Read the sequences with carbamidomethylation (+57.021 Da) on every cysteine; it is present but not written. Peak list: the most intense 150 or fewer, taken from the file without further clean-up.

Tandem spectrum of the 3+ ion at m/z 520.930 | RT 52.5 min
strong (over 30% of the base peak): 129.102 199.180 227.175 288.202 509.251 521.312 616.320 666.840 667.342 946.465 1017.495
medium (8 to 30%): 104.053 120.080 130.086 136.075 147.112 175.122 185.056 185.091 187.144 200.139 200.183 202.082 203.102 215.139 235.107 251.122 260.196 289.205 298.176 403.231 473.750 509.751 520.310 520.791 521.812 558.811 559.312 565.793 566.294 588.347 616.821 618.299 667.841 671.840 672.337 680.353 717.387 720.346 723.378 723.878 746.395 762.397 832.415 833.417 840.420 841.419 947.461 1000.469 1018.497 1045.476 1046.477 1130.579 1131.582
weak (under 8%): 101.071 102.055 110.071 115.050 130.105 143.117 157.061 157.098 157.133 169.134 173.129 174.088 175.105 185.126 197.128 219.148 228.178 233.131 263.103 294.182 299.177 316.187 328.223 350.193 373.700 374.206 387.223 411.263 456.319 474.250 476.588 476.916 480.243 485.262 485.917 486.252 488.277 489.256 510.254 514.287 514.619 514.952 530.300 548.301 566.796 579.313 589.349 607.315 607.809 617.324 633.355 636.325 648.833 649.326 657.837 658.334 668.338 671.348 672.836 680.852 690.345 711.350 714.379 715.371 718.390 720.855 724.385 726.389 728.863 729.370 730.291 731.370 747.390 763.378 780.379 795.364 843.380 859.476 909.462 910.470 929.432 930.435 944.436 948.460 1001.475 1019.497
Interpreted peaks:
101.071	imm Q
102.055	imm E
174.088	a2
185.056	b2-NH3
202.082	b2
373.700	y5^2
374.206	y5^2 M+1
489.256	y3
530.300	y8^2
558.811	y9^2
559.312	y9^2 M+1
607.315	y10-H2O^2
607.809	y10-NH3^2
616.320	y10^2
616.821	y10^2 M+1
617.324	y10^2 M+2
618.299	y4
671.348	y11-H2O^2
671.840	y11-NH3^2
672.337	y11-NH3^2 M+1
672.836	y11-NH3^2 M+2
680.353	y11^2
680.852	y11^2 M+1
728.863	y12-NH3^2
729.370	y5-NH3
746.395	y5
859.476	y6
Peptide call: SNQN[Deamidated]GLSIKEWQR
Conf.: almost certain, 99%
Modified residues: deamidation on N4; Monoisotopic mass: 1559.7692 Da; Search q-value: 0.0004; Stretches of unproven order: S1-N2, L6-S7, W11-R13

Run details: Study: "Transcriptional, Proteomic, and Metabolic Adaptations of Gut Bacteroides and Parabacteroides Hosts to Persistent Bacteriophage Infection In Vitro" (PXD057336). Proteolysis: trypsin. How were the spectra acquired? On Orbitrap Exploris 480, using HCD.